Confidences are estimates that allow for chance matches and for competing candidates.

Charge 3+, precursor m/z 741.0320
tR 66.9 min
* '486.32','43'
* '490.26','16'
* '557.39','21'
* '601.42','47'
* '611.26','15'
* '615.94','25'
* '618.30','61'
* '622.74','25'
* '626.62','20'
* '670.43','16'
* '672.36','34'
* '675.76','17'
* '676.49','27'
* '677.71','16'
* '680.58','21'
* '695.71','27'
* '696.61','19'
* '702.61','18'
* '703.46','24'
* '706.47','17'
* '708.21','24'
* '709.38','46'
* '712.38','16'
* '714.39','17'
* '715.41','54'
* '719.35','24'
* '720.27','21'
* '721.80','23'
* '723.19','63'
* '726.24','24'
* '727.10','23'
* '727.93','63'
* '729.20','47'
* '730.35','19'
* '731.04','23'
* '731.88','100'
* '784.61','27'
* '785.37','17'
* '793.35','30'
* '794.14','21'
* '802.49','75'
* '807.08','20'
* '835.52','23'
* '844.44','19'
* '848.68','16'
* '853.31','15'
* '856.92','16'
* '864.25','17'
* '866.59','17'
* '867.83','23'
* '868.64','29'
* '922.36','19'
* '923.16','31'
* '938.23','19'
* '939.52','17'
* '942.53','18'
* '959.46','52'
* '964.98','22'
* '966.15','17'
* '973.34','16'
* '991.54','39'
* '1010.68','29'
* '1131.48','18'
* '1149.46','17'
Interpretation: FTQLQPYIASIDENDPVDR, probability 99%
Elemental formula: C98H149N25O34; Calculated mass: 2220.0699 Da; Cleavages seen: 9 of 18; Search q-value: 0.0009; Measured neutral mass: 2220.074 Da; Order taken from the database: F1-Q3, P6-Y7, A9-I11, E13-N14, P16-R19
Fragment matches:
* '486.32','43' "y_4"
* '490.26','16' "b_4"
* '557.39','21' "?"
* '601.42','47' "y_5"
* '611.26','15' "?"
* '615.94','25' "y_11(2+)"
* '618.30','61' "b_5"
* '622.74','25' "?"
* '626.62','20' "?"
* '670.43','16' "?"
* '672.36','34' "y_12(2+)"
* '675.76','17' "?"
* '676.49','27' "?"
* '677.71','16' "?"
* '680.58','21' "b_12-18(2+)"
* '695.71','27' "?"
* '696.61','19' "?"
* '702.61','18' "?"
* '703.46','24' "?"
* '706.47','17' "?"
* '708.21','24' "?"
* '709.38','46' "?"
* '712.38','16' "?"
* '714.39','17' "?"
* '715.41','54' "y_6 or b_6"
* '719.35','24' "?"
* '720.27','21' "?"
* '721.80','23' "?"
* '723.19','63' "?"
* '726.24','24' "?"
* '727.10','23' "?"
* '727.93','63' "?"
* '729.20','47' "?"
* '730.35','19' "?"
* '731.04','23' "?"
* '731.88','100' "?"
* '784.61','27' "?"
* '785.37','17' "?"
* '793.35','30' "?"
* '794.14','21' "?"
* '802.49','75' "y_14(2+)"
* '807.08','20' "?"
* '835.52','23' "?"
* '844.44','19' "y_7"
* '848.68','16' "?"
* '853.31','15' "?"
* '856.92','16' "?"
* '864.25','17' "?"
* '866.59','17' "y_15(2+)"
* '867.83','23' "?"
* '868.64','29' "b_15(2+)"
* '922.36','19' "?"
* '923.16','31' "y_16(2+)"
* '938.23','19' "?"
* '939.52','17' "?"
* '942.53','18' "?"
* '959.46','52' "y_8"
* '964.98','22' "?"
* '966.15','17' "?"
* '973.34','16' "?"
* '991.54','39' "b_8"
* '1010.68','29' "?"
* '1131.48','18' "?"
* '1149.46','17' "?"

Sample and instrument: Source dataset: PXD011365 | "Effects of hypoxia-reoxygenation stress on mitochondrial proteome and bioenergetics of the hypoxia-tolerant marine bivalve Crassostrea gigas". Species: Magallana gigas. The proteins had been digested by trypsin. Note that fragmentation was by CID. Fragment masses are of low resolution, good to about 0.5 m/z.